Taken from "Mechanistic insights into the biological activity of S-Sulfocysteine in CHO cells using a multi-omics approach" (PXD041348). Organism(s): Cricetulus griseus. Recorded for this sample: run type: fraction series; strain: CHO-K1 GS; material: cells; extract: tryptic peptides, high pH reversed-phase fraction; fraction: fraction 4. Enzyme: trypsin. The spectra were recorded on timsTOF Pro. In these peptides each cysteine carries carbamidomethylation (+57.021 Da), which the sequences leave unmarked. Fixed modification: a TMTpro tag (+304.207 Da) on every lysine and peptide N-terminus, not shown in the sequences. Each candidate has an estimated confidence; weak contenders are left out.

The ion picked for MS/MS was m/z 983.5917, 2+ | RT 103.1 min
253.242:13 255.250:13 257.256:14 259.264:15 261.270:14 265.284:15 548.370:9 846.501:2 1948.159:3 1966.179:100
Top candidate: LQTQASATVTIPK (tentative, 60%)
Precursor neutral mass: 1965.169 Da
Peak labels: 548.370: y2, 846.501: b5, 1966.179: p